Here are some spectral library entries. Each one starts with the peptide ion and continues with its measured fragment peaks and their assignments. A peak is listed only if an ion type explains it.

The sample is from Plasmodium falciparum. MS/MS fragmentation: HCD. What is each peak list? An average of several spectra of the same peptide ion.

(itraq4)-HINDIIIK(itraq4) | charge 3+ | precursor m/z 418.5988
110.072; 10.6 immonium H
145.109; 17.8 tag ion
230.079; 3.0 internal-ND
254.176; 2.6 a1
255.153; 16.6 b3²⁺
274.190; 1.5 y1-NH3
282.170; 23.4 b1
291.217; 100.0 y1
304.154; 8.6 b4-NH3²⁺
312.667; 27.3 b4²⁺
343.164; 1.4 internal-IND
367.260; 1.1 a2
395.256; 9.8 b2
404.302; 61.8 y2
509.300; 6.8 b3
517.387; 15.7 y3
607.301; 2.1 b4-NH3
624.327; 43.1 b4
709.418; 1.5 a5
737.413; 3.8 b5
Confidence: near certain, 99%

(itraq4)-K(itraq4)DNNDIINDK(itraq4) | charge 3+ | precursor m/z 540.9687
145.108; 6.5 tag ion
266.670; 4.5 b2²⁺
291.214; 45.4 y1
380.713; 12.4 b4²⁺
406.240; 7.8 y2
429.712; 13.6 b5-NH3²⁺
438.226; 100.0 b5²⁺
494.769; 5.9 b6²⁺
503.258; 6.7 y3-NH3
520.282; 28.3 y3
535.293; 6.9 prec-NH3³⁺
615.356; 6.6 y4-H2O
633.368; 24.0 y4
875.448; 8.8 b5
Confidence: near certain, 99%

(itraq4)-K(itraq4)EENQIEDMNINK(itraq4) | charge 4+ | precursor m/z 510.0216
145.109; 8.7 tag ion
227.067; 2.9 internal-ED-H2O
245.078; 2.8 internal-ED
291.216; 32.1 y1
338.201; 6.8 b3²⁺
386.709; 4.3 b4-NH3²⁺
387.250; 4.4 y2-H2O
388.233; 18.0 y2-NH3
395.222; 23.4 b4²⁺
405.259; 49.7 y2
450.246; 2.9 b5-H2O²⁺
450.739; 8.2 b5-NH3²⁺
459.252; 100.0 b5²⁺
500.334; 3.0 y3-H2O
507.283; 3.3 b6-NH3²⁺
515.795; 13.0 b6²⁺
518.344; 10.5 y3
571.804; 3.2 b7-NH3²⁺
580.317; 10.5 b7²⁺
615.363; 4.0 y4-NH3
628.823; 4.1 b8-H2O²⁺
632.388; 3.8 y4
637.830; 36.5 b8²⁺
675.395; 3.5 b3
789.438; 12.4 b4
917.497; 14.4 b5
Confidence: near certain, 99%

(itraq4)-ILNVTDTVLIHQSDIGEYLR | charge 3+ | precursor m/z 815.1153
110.071; 61.6 immonium H
136.076; 24.1 immonium Y
145.108; 33.8 tag ion
175.119; 28.4 y1
201.123; 11.0 internal-VT
217.082; 9.1 internal-TD
228.135; 11.9 internal-LN
230.198; 15.8 a1
251.150; 16.4 internal-IH
258.193; 28.5 b1
266.125; 20.5 internal-HQ
371.279; 19.8 b2
451.264; 39.1 y3
468.184; 10.4 internal-HQSD
485.321; 67.0 b3
556.398; 15.1 a4
584.389; 79.4 b4
600.294; 9.2 y10-H2O²⁺
609.298; 66.9 y10²⁺
637.330; 38.0 y5
665.842; 10.3 y11²⁺
666.341; 11.4 y11²⁺ M+1
667.426; 13.1 b5-H2O
682.407; 13.2 b11²⁺
685.439; 17.0 b5
722.382; 9.5 y12²⁺
746.437; 11.2 b12²⁺
750.415; 92.4 y6
800.465; 57.5 b6
809.441; 16.5 prec-NH3³⁺
865.441; 24.4 y7
883.503; 53.6 b7-H2O
901.512; 52.3 b7
930.478; 13.1 y16²⁺
952.474; 100.0 y8
982.569; 45.0 b8-H2O
1062.521; 11.2 y9-H2O
1063.511; 22.4 y9-NH3
1080.532; 77.1 y9
1093.572; 12.4 y19²⁺
1094.074; 18.3 y19²⁺ M+1
1113.663; 33.0 b9
1217.589; 59.5 y10
1218.590; 64.1 y10 M+1
Confidence: near certain, 99%

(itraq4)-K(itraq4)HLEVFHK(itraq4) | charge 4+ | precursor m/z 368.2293
110.071; 94.6 immonium H
145.109; 11.3 tag ion
209.158; 10.5 b1²⁺
209.656; 2.2 b1²⁺ M+1
214.639; 49.9 y2²⁺
223.155; 4.2 b3³⁺
243.133; 5.4 internal-LE
251.150; 7.5 internal-HL
277.685; 9.7 b2²⁺
288.174; 17.5 y3²⁺
291.213; 56.9 y1
334.227; 8.3 b3²⁺
337.708; 15.4 y4²⁺
351.870; 33.7 y7³⁺
363.726; 28.9 prec-H2O⁴⁺
363.976; 15.8 prec-H2O⁴⁺ M+1
380.194; 2.4 internal-HLE
393.224; 6.7 y5-H2O²⁺
393.899; 19.6 b7³⁺
398.748; 70.9 b4²⁺
402.229; 16.4 y5²⁺
428.272; 43.8 y2
448.283; 100.0 b5²⁺
450.262; 2.8 y6-NH3²⁺
458.772; 29.2 y6²⁺
521.817; 48.1 b6²⁺
527.301; 36.1 y7²⁺
575.340; 12.5 y3
674.411; 3.5 y4
796.490; 3.4 b4
803.452; 5.5 y5
Confidence: near certain, 99%